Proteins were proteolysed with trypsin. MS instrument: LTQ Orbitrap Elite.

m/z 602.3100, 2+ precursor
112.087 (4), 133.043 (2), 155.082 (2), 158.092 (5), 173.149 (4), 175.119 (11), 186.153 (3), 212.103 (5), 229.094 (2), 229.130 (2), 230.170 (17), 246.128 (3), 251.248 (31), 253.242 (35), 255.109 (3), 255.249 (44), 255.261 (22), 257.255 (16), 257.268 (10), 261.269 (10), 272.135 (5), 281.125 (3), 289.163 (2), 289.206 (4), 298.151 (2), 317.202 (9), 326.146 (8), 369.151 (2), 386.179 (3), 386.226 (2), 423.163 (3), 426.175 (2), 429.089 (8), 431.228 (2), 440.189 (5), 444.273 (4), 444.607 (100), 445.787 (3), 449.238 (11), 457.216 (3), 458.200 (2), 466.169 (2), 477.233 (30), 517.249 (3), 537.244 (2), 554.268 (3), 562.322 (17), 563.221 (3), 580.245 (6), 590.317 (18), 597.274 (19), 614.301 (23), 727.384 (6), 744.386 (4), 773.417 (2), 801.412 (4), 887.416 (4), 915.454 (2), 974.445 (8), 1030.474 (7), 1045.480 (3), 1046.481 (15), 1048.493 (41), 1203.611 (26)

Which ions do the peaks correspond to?
175.119  y1 +R
289.163  y2 +N
517.249  y5 +GGN
614.301  y6 +P
727.384  y7 +L
887.416  y8 +C(+57.02)
317.202  b1 +(+229.16)-S
477.233  b2 +C(+57.02)
590.317  b3 +L
744.386  b5 +PG
801.412  b6 +G
915.454  b7 +N
158.092  y1-NH3
272.135  y2-NH3
386.179  y3-NH3
597.274  y6-NH3
289.206  a1
449.238  a2
562.322  a3
773.417  a6
1203.611  precursor
212.103  internal-PGG
229.094  internal-GGN
326.146  internal-PGGN
440.189  internal-PGGNN
112.087  immonium R-NH3
133.043  immonium C(cam)
230.170  tag ion

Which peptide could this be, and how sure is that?
(+229.16)-SC(+57.02)LPGGNNR
Estimated probability: 99%

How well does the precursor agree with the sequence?
The calculated m/z is 602.3087, so the error is +2.1 ppm.

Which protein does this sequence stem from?
Aminopeptidase like 1 (A0A3Q2DV42), residues 101 to 109.

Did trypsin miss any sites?
No, none.